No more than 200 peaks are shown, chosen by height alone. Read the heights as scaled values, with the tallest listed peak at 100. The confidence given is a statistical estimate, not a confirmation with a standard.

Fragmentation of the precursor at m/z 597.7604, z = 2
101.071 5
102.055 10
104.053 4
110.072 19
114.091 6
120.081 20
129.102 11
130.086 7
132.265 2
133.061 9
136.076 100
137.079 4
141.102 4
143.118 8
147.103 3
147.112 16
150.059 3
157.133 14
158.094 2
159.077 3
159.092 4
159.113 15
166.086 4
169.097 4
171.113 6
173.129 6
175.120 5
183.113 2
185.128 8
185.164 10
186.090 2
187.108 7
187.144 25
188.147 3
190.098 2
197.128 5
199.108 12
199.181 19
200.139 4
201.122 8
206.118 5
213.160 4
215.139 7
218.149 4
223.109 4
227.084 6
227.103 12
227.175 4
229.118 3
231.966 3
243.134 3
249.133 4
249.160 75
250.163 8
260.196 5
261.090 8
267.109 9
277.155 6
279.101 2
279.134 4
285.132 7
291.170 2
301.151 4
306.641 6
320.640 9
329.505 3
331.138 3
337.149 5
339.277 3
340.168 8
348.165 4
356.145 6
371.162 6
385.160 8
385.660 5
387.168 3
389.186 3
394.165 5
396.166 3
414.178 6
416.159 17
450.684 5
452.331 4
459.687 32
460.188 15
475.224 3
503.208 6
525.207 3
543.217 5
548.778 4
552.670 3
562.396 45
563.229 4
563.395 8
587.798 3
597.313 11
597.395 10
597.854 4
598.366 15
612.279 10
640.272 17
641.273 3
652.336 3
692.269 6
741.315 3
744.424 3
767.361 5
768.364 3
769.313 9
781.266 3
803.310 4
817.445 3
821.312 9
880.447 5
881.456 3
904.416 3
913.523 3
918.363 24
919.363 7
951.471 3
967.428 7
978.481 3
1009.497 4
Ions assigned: y(1) +M = 150.059, y(2) +E = 279.101, y(3) +H = 416.159, y(4) +F = 563.229, y(5) +E = 692.269, y(6) +E = 821.312, y(7) +P = 918.363, y(7)^2 = 459.687, b(2) +YI = 277.155, y(2)-H2O = 261.090, y(6)-H2O = 803.310, y(7)-H2O^2 = 450.684, a(2) = 249.160, internal PEE = 356.145, internal EFH-H2O = 396.166, internal EFH = 414.178, internal EEFH = 543.217, internal PEEFH = 640.272, internal PEEFHE = 769.313, immonium E = 102.055, immonium M = 104.053, immonium H = 110.072, immonium F = 120.081, immonium Y = 136.076, immonium Y M+1 = 137.079, a(2) M+1 = 250.163, y(7)^2 M+1 = 460.188, internal PEEFH M+1 = 641.273, y(7) M+1 = 919.363
Sequences that fit: {"YIPEEFHEM": 0.99}
Calculated mass: 1193.5063 Da; Matched intensity: 42%; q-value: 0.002

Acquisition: Protease for the digest: trypsin. MS/MS on Q Exactive HF, fragmentation by HCD.